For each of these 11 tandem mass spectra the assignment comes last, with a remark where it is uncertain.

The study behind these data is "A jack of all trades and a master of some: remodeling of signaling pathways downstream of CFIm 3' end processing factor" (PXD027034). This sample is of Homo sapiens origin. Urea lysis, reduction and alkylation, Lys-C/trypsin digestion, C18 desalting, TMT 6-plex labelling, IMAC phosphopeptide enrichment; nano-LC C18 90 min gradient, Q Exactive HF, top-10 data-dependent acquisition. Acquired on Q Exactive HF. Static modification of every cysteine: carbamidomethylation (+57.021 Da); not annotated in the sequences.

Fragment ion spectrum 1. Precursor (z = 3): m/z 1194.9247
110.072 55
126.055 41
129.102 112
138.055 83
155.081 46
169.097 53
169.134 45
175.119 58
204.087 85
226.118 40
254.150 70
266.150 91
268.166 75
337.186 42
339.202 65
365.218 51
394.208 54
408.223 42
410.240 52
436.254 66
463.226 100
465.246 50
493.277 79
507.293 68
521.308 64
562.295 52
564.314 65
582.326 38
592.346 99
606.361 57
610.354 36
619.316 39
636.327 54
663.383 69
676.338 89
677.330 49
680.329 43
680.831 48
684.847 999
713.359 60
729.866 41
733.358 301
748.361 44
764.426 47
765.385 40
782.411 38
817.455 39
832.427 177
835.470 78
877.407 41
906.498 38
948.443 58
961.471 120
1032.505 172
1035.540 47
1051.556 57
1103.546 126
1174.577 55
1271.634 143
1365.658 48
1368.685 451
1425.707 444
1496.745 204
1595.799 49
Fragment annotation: none made
Best hit: unknown

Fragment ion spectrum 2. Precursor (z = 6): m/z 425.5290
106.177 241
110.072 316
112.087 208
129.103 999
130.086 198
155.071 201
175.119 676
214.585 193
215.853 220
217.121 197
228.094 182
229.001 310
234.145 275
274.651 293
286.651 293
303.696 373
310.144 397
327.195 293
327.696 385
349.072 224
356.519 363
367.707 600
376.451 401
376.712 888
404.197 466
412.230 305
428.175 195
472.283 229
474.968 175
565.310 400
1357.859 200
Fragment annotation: none made
Best hit: no confident match

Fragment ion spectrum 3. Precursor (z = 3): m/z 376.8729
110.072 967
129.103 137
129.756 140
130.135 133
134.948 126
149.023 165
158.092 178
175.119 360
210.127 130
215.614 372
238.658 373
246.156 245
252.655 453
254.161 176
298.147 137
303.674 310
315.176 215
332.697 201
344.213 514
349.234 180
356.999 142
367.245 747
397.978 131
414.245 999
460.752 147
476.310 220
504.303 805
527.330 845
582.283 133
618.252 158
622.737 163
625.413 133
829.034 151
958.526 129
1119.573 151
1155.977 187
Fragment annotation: none made
Best hit: unidentified

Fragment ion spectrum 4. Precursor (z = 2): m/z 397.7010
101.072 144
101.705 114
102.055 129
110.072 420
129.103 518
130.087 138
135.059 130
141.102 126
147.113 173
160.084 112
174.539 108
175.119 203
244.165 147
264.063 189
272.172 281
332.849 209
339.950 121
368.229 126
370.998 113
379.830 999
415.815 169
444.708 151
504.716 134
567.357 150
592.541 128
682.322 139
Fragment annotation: none made
Best hit: unknown

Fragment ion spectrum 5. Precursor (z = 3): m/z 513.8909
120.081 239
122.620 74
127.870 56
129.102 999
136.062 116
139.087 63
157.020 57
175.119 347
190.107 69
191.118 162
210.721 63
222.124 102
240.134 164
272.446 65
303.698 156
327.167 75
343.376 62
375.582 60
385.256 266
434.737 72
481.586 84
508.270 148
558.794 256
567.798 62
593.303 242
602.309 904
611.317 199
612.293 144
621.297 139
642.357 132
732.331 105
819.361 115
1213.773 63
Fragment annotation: none made
Best hit: no confident match

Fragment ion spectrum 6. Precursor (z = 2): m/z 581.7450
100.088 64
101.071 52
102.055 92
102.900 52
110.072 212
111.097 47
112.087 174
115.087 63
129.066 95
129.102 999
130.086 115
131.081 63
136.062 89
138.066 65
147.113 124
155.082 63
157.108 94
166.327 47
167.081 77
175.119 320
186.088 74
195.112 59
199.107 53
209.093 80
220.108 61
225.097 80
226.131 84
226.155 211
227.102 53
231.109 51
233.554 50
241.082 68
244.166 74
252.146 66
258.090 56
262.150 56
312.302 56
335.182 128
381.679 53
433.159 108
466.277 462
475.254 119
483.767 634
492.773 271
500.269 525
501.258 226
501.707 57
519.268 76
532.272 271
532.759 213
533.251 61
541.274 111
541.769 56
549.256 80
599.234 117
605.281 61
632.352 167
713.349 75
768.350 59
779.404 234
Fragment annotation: none made
Best hit: unknown

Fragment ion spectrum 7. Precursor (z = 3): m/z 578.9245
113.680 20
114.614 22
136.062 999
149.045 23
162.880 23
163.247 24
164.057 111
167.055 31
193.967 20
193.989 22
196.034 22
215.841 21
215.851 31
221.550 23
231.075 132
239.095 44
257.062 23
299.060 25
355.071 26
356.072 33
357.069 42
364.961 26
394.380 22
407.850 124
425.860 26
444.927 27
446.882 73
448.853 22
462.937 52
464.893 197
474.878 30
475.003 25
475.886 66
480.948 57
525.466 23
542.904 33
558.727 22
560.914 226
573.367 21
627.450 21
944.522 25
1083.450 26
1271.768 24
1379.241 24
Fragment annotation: none made
Best hit: no confident match

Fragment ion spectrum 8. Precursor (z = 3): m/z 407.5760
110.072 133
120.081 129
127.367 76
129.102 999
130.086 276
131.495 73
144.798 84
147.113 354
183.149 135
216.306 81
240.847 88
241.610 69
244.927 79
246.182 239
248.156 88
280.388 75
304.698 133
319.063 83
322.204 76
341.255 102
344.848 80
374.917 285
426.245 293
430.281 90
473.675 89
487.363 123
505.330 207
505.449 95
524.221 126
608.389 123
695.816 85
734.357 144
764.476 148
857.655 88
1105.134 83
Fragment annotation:
129.10: y1-H2O
130.09: y1-NH3
147.11: y1
246.18: y2
341.26: y3-H2O
374.92: prec-H3PO4+++
426.25: b4-H3PO4
487.36: y4
505.33: y9-H3PO4++
524.22: b4
734.36: b6
764.48: b7-H3PO4
Best hit: LSRS(ph)PLKIVK
Certainty: good
Next best: LS(ph)RSPLKIVK, speculative
Bonds covered: 4 of 9
Taxon: Homo sapiens

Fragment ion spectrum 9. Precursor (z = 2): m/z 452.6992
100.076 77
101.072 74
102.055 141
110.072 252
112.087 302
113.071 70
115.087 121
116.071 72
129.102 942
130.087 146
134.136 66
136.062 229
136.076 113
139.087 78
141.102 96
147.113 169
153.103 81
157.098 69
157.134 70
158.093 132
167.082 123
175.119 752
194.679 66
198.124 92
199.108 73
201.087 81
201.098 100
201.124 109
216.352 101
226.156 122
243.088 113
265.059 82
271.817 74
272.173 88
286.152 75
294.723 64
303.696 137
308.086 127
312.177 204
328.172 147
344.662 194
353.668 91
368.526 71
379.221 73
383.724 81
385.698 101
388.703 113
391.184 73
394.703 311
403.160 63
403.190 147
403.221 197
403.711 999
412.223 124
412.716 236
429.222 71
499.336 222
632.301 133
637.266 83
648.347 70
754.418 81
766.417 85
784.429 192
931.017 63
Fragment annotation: none made
Best hit: no reliable match

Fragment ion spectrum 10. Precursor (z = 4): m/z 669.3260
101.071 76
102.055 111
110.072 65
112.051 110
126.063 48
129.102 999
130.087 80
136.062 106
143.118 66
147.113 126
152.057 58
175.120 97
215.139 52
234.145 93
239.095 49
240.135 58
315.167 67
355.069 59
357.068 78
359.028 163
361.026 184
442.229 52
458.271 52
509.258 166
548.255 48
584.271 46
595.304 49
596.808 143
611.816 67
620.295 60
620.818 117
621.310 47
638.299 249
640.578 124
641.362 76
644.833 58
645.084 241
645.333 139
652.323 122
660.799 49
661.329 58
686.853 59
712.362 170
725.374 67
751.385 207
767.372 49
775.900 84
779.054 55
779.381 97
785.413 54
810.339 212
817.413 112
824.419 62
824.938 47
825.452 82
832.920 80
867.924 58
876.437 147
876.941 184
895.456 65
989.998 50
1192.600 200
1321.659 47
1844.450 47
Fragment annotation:
102.06: imm. E
129.10: y1-H2O
130.09: y1-NH3
147.11: y1
234.15: y2
315.17: int. NIS
442.23: int. KEPS
509.26: y5
596.81: y11++
620.30: y6-H2O
638.30: y6
644.83: prec-H3PO4++++
652.32: y12-H2O++
661.33: y12++
712.36: b7-H3PO4
725.37: y13++
751.39: y7
775.90: y14++
810.34: b7
825.45: b8-H3PO4
832.92: y15++
867.92: y16-NH3++
876.44: y16++
876.94: y16++ M+1
990.00: y18++
1192.60: y11
1321.66: y12
Best hit: KIGS(ph)TENISNTKEPSEKLESTSSK
Certainty: tentative
Next best: KIGST(ph)ENISNTKEPSEKLESTSSK, tentative
Taxon: Homo sapiens

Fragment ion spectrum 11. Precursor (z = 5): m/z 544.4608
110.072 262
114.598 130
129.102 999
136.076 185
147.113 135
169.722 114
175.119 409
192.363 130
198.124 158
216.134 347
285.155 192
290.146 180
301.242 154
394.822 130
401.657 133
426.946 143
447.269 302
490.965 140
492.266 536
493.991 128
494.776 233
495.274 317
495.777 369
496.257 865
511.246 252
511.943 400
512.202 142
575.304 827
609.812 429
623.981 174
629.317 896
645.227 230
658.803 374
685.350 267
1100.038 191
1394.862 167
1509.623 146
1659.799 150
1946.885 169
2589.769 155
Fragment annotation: none made
Best hit: not identified